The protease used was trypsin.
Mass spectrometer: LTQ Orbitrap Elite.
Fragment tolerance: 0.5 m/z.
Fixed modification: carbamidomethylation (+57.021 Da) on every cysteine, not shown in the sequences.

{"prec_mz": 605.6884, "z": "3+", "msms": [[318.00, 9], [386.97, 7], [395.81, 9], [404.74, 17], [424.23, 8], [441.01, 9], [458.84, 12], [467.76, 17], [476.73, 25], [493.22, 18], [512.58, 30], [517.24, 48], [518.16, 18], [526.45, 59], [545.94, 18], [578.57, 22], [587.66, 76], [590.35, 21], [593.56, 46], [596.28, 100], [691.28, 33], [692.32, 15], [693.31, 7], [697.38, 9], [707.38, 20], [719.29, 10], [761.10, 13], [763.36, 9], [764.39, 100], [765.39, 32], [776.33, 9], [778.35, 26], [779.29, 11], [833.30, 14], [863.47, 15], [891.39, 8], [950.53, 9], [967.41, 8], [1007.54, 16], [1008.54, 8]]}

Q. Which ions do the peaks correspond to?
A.
707.38 → y6
764.39 → y7
863.47 → y8
950.53 → y9
1007.54 → y10
761.10 → y15 2+
424.23 → b3
404.74 → b7 2+
476.73 → b9 2+
526.45 → b10 2+
719.29 → b14 2+
776.33 → b15 2+
833.30 → b16 2+
517.24 → b10-H2O 2+
590.35 → b5-H2O or y5-H2O
765.39 → y7 isotope
1008.54 → y10 isotope

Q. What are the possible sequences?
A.
1. R[+6.0201]K[+4.0251]EPSSLGSVGVTEINK[+4.0251]	very strong

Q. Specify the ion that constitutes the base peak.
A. Ion y7 is the peak at m/z 764.39: the last 7 residues (GVTEINK), charge 1+.

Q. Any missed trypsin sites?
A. No missed cleavages.

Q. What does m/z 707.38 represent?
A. The annotation at m/z 707.38 is y6, which stands for the last 6 residues (VTEINK), charge 1+.

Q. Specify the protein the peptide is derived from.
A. Uncharacterized protein C1orf226 (C1orf226, A1L170), residues 68 to 84.